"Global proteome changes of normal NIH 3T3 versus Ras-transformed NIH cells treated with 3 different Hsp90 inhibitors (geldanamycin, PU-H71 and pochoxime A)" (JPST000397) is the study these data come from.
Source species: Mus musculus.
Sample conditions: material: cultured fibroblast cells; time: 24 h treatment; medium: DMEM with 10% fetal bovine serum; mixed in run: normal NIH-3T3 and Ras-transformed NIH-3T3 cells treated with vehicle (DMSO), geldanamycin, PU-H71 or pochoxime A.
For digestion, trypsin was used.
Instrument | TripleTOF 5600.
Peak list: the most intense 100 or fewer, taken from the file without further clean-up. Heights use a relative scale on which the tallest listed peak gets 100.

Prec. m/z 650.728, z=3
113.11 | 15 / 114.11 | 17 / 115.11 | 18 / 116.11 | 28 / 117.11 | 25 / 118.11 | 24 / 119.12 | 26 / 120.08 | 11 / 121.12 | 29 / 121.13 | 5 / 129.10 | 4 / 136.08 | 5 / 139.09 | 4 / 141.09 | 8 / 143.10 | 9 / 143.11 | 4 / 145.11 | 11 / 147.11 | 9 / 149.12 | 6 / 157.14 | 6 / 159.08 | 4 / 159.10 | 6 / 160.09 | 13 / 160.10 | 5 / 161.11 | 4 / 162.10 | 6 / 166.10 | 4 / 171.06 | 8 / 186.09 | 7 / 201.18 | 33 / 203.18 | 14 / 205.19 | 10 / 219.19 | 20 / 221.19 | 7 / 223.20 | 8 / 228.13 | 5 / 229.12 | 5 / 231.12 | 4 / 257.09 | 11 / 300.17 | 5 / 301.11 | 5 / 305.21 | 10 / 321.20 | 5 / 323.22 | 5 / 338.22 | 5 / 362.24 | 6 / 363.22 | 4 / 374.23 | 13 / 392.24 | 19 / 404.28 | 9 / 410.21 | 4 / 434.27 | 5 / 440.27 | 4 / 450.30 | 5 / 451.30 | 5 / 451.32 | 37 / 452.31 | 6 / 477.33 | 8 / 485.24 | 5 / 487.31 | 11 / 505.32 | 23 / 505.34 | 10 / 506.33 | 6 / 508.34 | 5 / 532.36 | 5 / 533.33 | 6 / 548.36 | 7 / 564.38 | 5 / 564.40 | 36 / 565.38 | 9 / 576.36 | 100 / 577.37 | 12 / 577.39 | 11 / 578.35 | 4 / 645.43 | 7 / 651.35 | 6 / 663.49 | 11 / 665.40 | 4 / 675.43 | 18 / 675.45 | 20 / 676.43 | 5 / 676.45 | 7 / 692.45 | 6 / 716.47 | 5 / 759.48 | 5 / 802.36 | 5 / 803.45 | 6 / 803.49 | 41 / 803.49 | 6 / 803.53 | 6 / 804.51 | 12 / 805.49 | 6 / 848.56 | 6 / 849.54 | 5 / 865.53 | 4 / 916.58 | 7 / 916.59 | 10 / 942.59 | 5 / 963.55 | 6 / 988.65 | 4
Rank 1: [iTRAQ8plex]-SLAVQLADGQVLK[iTRAQ8plex] (confidence 99%)
PTMs: an iTRAQ 8-plex tag on the N-terminus and an iTRAQ 8-plex tag on K13
Monoisotopic mass: 1949.1771 Da
Matched intensity: 42%
Bond coverage: 9 of 12
Protein: Elongator complex protein 1 (Elp1, Q7TT37)
Precursor neutral mass: 1949.162 Da
Annotation:
b3	576.36
y1	451.32
y2	564.40
reporter	121.12
reporter	116.11
reporter	119.12
reporter	117.11
reporter	118.11
b1	392.24
b4	675.43
reporter	115.11
reporter	114.11
reporter	113.11
b2-H2O	487.31
tag ion	305.21
b2	505.34
a2	477.33
b6	916.58
y5	848.56
b5	803.49
b4 isotope	676.43